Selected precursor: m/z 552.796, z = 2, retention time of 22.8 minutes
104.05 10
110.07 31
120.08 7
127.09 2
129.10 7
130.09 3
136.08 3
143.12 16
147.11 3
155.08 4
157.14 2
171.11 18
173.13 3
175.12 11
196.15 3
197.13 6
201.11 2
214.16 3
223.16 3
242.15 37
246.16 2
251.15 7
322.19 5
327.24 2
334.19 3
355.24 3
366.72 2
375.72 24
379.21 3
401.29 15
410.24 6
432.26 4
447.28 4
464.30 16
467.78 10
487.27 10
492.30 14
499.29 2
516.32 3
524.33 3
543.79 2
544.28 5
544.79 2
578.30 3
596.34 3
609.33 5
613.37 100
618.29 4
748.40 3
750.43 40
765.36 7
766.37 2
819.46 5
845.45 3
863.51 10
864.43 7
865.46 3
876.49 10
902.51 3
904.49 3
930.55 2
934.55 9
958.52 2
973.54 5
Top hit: MPGPIAEVYK (high, 90%)
PTMs: none | Formula: C51H81N11O14S | Theoretical neutral mass: 1103.5685 Da | Explained intensity: 14% | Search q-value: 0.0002 | Organism: Acididesulfobacillus acetoxydans | Residues whose order the peaks leave open: P4-I5, A6-Y9
Peak identities:
* 104.05 = imm. M
* 129.10 = y1-H2O
* 130.09 = y1-NH3
* 136.08 = imm. Y
* 147.11 = y1
* 201.11 = a2
* 410.24 = y7^2+
* 487.27 = y9^2+
* 543.79 = p-H2O^2+
* 544.28 = p-NH3^2+
* 609.33 = y5
* 819.46 = y7
* 876.49 = y8
* 973.54 = y9
Probably co-isolated: GLALHPDLLR, 2+, precursor 552.83. Ions: b2 171.11, y1 175.12, b3 242.15, b4 355.24, y3 401.29, b5 492.30, y4 516.32, y5 613.37, y6 750.43, y7 863.51, b9 930.55, y8 934.55

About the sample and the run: The sample was prepared from Acididesulfobacillus acetoxydans. Proteins were proteolysed with trypsin. Instrument and fragmentation method: Orbitrap Exploris 480, HCD.